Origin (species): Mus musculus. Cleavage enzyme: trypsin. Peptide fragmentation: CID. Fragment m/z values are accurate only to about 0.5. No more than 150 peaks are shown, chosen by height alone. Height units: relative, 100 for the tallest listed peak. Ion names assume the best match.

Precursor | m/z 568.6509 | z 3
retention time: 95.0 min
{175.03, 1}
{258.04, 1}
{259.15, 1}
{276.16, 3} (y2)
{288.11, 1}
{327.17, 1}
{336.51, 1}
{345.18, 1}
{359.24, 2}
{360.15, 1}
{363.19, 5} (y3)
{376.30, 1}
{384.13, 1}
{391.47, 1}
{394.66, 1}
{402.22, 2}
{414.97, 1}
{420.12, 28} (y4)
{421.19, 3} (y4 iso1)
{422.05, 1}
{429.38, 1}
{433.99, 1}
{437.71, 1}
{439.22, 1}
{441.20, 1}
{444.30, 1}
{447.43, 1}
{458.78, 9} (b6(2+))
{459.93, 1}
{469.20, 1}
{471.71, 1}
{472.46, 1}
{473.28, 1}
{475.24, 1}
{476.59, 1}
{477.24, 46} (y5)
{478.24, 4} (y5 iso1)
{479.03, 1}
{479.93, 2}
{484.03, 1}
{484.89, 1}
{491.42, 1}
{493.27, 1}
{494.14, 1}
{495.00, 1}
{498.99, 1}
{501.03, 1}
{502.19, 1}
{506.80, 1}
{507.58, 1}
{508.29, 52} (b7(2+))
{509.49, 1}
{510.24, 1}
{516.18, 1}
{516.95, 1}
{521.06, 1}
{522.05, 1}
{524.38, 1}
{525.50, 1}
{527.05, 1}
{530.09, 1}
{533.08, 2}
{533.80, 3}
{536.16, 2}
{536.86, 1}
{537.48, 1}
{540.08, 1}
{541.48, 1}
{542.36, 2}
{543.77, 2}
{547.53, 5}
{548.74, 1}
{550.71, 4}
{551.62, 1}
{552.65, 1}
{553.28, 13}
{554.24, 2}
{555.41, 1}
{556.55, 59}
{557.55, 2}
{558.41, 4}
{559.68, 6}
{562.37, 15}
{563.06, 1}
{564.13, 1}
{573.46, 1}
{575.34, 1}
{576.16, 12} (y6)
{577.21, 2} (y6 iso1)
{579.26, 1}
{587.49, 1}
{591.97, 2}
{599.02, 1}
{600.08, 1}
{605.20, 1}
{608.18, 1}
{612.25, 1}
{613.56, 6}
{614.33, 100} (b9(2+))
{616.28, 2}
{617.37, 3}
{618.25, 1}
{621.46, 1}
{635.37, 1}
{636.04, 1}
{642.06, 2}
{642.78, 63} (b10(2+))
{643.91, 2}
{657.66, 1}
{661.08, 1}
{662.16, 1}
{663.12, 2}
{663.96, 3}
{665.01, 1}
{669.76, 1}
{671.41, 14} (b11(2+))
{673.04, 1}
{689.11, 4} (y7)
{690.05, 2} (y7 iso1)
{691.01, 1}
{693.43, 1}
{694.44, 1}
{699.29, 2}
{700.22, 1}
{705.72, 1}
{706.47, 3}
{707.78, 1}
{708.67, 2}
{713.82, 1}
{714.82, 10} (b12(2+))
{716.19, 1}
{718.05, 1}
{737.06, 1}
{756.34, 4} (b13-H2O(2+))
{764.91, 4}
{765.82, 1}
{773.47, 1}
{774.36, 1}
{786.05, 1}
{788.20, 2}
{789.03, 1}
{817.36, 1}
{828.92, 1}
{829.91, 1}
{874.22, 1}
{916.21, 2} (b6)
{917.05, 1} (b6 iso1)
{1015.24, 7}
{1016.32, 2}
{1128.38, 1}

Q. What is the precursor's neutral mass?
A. Evaluating 3 × (m/z − 1.00728) gives 1702.931 Da.

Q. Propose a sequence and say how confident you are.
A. [TMT6plex]-TEIDEVVLVGGSTR 99%

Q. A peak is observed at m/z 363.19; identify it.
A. Ion y3 is the peak at m/z 363.19: the last 3 residues (STR), charge 1+.

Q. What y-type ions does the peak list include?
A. y2, y3, y4, y5, y6 and y7.

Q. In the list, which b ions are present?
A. b6, b7, b9, b10, b11 and b12.